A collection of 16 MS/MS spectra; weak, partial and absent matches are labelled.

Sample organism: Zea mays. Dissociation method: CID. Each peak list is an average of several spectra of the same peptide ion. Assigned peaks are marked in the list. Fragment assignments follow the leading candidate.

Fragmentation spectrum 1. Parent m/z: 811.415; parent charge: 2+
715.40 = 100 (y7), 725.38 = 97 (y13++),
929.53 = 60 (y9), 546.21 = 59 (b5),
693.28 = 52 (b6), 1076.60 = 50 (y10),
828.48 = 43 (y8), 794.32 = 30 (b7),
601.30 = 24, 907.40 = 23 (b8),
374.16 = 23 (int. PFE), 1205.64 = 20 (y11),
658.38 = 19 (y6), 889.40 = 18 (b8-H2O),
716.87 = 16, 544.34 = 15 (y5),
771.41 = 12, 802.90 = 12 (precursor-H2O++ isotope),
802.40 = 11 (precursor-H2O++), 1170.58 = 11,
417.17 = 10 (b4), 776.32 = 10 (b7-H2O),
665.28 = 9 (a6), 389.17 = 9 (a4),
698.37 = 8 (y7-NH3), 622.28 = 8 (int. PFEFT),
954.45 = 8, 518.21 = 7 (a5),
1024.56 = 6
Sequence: GDPFEFTLGNGQVIK (confident)
Mods: none; Explained intensity: 90%

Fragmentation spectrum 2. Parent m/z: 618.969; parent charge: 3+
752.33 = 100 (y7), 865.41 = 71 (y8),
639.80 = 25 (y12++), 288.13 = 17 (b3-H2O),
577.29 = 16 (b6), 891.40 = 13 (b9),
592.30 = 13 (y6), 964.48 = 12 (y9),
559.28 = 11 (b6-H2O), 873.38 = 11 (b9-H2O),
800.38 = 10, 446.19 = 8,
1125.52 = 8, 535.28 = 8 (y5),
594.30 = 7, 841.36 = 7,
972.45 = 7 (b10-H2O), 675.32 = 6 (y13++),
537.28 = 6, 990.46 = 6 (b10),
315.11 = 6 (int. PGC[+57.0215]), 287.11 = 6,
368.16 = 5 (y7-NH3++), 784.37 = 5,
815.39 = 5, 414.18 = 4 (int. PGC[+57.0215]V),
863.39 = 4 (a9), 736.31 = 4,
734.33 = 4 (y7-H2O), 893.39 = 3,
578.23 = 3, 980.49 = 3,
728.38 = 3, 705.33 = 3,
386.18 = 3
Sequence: FSALSAPGC[+57.0215]VIC[+57.0215]GMGSIK (fairly confident)
Mods: carbamidomethylation on C9 and carbamidomethylation on C12; Explained intensity: 80%

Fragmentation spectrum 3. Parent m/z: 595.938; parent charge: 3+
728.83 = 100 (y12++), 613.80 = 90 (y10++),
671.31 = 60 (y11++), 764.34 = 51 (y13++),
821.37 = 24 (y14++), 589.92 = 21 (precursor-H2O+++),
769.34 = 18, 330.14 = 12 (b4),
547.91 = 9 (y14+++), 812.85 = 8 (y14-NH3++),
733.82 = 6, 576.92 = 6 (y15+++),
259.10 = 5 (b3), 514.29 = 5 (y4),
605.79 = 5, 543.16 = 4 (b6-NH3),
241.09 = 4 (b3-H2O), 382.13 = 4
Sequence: GSNADDPTQDDRPIER (fairly confident)
Mods: none; Explained intensity: 92%

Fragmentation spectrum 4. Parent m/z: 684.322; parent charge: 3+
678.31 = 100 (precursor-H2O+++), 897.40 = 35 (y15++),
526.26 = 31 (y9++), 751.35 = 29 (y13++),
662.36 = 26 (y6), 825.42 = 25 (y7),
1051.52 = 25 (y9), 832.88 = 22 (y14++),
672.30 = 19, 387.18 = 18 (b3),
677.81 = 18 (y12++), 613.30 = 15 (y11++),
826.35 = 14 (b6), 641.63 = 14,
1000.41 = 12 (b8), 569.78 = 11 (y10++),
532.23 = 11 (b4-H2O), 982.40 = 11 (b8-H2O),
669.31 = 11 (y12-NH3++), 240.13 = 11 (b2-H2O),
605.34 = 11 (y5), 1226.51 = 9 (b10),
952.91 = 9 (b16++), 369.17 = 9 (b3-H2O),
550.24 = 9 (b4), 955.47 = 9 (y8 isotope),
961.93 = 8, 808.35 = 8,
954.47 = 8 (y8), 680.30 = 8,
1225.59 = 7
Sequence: EKEYFESSPEYGHLAHK (confident)
Mods: none; Explained intensity: 88%

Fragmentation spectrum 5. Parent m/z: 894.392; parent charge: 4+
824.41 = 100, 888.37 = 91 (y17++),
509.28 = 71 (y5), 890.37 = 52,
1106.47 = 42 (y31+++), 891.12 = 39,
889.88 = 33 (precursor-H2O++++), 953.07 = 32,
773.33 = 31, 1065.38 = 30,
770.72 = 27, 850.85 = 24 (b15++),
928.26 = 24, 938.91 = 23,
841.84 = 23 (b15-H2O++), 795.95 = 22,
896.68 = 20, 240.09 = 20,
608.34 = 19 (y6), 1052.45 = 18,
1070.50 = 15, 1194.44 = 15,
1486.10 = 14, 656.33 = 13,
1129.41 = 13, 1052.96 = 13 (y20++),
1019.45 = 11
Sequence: EQFDAQIHGQSNDTEVAC[+57.0215]DSTTATC[+57.0215]EAVPGHAK (tentative)

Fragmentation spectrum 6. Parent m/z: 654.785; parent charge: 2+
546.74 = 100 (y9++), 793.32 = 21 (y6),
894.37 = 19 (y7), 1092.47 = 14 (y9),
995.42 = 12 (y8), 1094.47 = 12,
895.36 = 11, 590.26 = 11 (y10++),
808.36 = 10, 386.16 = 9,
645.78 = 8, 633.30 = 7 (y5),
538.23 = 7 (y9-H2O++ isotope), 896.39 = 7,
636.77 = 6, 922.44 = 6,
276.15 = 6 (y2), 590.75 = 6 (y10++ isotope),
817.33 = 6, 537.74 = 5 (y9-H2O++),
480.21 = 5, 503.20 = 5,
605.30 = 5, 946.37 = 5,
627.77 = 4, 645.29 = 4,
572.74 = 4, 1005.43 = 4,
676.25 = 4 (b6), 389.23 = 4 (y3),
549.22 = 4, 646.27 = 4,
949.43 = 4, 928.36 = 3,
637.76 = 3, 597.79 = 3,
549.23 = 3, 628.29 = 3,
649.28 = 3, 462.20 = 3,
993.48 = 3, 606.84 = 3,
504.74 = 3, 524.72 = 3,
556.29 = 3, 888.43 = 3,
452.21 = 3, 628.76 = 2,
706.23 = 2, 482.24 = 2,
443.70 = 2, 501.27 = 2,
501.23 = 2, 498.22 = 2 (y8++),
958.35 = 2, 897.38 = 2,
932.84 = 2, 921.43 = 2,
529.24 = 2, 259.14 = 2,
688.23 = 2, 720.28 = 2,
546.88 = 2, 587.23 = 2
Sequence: ESPTTC[+57.0215]DEIEK (confident)
Mods: carbamidomethylation on C6; Explained intensity: 52%

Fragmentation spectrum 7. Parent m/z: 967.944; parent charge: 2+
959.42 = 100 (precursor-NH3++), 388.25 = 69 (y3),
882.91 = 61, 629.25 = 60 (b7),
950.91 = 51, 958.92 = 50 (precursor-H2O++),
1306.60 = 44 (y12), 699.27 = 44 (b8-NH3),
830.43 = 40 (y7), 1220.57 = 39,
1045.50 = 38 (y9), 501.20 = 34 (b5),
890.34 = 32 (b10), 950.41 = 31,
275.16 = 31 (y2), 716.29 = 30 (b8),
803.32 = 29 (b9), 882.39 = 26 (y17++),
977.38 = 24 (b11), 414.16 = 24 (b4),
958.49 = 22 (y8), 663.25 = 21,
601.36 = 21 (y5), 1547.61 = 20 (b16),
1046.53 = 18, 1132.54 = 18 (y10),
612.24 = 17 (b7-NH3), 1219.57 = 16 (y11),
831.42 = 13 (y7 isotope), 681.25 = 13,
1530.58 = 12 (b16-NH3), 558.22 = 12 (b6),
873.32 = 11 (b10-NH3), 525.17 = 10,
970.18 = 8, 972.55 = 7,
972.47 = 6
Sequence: GNQNSGASSSSQNDNVIQK (confident)
Mods: none; Explained intensity: 76%

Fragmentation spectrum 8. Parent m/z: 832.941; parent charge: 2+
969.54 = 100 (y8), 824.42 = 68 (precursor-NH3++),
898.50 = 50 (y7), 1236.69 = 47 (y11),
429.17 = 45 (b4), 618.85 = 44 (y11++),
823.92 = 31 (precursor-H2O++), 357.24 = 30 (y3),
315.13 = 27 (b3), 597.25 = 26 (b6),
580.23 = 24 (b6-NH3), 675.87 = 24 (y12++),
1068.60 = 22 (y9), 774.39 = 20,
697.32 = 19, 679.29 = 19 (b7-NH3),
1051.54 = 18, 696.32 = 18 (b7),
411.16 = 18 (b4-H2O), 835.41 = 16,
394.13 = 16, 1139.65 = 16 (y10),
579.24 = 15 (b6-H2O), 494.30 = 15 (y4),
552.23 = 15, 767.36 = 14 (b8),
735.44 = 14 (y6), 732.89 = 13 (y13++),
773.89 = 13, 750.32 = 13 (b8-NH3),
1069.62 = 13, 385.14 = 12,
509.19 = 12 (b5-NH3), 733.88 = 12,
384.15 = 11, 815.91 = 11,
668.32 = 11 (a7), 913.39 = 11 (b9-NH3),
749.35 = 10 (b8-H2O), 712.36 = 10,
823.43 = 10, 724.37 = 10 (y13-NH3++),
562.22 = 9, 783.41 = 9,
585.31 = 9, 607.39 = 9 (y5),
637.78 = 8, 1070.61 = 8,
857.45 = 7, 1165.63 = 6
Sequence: EANNPAVAYQLHPLK (confident)
Mods: none; Explained intensity: 75%

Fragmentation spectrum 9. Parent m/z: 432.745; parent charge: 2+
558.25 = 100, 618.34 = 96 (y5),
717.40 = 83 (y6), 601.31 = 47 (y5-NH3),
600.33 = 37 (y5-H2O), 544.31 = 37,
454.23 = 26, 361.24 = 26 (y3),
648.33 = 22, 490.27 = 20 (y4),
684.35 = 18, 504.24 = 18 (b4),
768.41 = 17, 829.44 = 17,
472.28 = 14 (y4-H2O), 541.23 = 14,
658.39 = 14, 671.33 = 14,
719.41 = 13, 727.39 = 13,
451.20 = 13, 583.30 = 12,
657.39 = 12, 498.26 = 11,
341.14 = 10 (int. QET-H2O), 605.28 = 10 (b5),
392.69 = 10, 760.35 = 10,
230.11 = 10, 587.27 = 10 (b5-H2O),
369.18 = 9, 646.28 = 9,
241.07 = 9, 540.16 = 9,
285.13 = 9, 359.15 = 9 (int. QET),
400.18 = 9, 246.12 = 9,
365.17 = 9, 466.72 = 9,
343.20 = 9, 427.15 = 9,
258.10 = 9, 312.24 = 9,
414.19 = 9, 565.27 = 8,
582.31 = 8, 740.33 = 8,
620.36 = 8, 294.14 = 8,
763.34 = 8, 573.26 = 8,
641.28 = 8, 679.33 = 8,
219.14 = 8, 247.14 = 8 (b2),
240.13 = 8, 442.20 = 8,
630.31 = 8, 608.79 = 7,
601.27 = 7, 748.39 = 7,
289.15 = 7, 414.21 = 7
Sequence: FVQETIK (confident)
Mods: none; Explained intensity: 37%

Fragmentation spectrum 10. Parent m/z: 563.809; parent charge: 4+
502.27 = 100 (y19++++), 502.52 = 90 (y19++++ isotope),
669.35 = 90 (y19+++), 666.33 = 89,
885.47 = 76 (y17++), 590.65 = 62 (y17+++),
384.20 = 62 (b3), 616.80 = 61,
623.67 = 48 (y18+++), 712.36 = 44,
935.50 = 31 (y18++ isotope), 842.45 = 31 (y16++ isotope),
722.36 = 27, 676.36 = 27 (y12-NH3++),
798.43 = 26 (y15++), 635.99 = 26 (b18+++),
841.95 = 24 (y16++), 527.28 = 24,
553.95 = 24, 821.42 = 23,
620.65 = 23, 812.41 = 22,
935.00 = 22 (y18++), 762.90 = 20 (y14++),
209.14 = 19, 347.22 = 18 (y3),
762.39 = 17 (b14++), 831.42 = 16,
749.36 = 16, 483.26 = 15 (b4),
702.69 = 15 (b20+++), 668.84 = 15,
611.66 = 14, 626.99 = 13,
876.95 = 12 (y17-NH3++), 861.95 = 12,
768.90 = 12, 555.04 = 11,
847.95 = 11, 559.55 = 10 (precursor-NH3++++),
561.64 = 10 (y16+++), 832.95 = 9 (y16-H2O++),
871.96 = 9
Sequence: FVHVSSAGVTRPERPGLDLSK (fairly confident)
Mods: none; Explained intensity: 63%

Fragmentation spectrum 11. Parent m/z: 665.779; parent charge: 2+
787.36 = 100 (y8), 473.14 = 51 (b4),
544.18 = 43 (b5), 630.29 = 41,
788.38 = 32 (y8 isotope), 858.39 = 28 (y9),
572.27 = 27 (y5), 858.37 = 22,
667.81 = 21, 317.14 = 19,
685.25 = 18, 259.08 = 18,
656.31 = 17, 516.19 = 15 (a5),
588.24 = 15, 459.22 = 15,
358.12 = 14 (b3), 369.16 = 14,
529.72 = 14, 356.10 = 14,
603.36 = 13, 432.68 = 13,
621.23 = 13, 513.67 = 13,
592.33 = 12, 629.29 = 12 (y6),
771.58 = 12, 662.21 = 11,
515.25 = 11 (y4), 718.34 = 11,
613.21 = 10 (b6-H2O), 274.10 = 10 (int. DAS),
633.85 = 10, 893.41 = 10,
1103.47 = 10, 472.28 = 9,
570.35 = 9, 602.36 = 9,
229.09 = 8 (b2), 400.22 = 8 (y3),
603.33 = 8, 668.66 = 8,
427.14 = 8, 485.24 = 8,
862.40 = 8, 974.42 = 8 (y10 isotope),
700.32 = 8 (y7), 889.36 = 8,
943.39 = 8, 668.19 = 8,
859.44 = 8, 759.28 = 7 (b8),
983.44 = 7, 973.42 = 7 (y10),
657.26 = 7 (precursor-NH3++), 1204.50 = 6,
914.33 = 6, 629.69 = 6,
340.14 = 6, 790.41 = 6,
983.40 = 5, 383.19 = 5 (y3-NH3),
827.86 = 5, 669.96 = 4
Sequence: [+42.0106]-GEEDASAGGDPQR (confident)
Mods: acetylation on the N-terminus; Explained intensity: 45%

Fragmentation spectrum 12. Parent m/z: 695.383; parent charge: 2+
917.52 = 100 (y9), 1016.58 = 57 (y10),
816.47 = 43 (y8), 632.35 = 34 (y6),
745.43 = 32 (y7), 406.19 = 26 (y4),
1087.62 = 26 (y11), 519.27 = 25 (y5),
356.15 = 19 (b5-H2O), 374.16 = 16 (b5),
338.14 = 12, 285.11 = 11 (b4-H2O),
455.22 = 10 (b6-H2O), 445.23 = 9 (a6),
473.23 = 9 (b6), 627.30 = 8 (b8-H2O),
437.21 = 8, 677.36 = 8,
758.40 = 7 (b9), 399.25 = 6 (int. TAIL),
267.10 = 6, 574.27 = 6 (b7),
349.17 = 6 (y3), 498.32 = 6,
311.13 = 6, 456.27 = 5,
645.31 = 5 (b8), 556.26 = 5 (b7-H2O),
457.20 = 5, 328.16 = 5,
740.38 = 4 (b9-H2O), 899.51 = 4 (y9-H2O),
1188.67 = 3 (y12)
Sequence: GGSTAVTAILIGSDK (confident)
Mods: none; Explained intensity: 89%

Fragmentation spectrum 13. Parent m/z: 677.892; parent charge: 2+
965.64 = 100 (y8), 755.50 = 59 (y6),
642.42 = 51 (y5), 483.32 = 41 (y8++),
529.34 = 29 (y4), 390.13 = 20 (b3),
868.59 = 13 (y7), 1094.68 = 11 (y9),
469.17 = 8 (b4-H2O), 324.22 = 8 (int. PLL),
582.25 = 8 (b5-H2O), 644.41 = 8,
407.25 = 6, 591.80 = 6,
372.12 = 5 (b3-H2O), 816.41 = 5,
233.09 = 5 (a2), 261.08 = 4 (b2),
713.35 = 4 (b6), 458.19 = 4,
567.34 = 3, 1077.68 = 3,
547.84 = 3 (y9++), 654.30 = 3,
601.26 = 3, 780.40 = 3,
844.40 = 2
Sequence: EMEPLLLQILR (confident)
Mods: none; Explained intensity: 89%

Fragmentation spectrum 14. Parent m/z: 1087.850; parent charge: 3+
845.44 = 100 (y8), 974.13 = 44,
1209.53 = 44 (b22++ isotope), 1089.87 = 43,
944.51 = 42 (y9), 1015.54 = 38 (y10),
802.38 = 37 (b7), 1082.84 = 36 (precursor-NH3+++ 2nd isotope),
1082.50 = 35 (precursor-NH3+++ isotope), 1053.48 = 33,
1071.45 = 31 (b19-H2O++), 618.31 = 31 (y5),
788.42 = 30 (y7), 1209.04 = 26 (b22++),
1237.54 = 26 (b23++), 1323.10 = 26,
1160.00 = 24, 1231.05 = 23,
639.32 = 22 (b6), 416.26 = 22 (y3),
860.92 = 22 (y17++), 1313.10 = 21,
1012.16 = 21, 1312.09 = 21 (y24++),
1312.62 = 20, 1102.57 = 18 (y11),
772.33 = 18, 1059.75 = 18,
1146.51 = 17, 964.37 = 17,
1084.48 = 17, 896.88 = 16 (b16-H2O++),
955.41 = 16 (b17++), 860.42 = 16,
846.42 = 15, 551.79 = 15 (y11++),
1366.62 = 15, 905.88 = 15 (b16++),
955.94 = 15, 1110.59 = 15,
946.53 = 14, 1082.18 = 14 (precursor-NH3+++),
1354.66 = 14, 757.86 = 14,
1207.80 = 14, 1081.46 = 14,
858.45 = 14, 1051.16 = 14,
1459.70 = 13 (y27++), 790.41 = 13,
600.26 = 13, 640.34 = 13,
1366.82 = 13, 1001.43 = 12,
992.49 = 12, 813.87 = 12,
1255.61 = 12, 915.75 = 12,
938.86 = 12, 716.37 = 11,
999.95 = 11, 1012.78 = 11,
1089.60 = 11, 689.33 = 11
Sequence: EVDPVVYNMLHEDPGN[+0.9840]VSYSAVGGLSDQIR (tentative) or EVDPVVYN[+0.9840]MLHEDPGNVSYSAVGGLSDQIR (doubtful)

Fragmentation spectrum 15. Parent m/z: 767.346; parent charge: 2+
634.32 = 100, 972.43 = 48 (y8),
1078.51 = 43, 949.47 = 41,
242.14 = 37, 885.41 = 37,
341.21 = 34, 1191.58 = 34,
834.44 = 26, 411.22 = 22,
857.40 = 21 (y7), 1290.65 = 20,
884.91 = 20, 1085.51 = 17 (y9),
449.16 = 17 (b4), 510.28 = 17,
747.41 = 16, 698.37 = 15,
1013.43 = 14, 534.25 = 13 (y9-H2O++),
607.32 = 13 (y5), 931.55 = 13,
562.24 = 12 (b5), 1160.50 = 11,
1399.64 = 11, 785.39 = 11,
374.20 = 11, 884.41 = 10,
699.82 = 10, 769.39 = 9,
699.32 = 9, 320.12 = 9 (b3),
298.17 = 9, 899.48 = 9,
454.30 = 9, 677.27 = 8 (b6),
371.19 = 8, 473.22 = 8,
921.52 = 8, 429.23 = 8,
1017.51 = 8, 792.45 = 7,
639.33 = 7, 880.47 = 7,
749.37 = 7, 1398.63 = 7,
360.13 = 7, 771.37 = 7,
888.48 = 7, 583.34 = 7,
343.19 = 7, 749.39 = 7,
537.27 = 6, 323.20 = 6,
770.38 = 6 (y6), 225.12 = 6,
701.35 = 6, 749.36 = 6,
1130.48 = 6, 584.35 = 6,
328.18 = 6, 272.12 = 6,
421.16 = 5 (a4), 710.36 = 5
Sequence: FGDEIDSYDAVFR (confident)
Mods: none; Explained intensity: 18%

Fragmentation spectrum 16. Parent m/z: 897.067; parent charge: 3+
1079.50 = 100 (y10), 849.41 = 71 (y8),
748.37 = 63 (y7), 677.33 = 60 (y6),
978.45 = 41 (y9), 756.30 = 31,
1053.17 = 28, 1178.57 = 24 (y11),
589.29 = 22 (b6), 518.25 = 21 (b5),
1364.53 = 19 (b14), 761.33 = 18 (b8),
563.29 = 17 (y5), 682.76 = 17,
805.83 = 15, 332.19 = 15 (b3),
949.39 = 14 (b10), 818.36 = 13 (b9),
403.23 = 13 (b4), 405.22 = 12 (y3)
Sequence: FALADAGDGMDDANFVTETANSAVMR (confident)
Mods: none; Explained intensity: 85%